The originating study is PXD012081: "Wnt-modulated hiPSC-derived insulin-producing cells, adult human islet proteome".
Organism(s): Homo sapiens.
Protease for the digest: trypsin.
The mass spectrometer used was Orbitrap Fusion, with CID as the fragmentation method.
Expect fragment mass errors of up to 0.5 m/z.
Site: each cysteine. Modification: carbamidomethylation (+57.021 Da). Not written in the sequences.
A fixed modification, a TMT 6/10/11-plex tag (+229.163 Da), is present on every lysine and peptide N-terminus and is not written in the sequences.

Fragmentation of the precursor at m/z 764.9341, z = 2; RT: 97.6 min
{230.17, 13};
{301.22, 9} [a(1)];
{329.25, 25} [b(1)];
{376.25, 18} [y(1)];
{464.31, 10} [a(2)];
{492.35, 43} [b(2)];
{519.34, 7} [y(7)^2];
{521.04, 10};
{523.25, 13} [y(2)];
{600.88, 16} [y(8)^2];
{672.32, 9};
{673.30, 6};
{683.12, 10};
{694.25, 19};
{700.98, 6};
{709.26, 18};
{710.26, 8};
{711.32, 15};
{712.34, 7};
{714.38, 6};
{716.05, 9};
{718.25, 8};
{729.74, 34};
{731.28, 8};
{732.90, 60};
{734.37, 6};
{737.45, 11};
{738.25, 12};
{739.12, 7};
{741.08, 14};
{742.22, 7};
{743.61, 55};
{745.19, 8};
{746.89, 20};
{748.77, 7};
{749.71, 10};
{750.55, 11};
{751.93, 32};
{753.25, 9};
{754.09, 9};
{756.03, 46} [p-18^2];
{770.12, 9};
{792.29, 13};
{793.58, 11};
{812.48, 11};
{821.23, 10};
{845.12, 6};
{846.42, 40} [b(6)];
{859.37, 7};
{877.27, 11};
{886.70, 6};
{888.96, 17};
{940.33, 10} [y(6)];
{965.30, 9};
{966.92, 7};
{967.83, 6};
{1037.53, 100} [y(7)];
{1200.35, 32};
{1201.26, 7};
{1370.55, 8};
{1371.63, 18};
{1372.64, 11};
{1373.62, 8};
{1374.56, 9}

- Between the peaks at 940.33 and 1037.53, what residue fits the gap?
  Between the peaks lies a gap of 97.20, matching proline (P), for which the residue mass is 97.05.

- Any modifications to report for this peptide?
  No, there is none to report.

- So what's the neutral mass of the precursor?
  Applying (m/z − 1.00728) × 2 yields 1527.854 Da.

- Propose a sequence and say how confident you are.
    VYPGLSCFK (prob. 0.99)

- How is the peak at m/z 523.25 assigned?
  m/z 523.25 is labelled y(2), which refers to the last 2 residues (FK), charge 1+.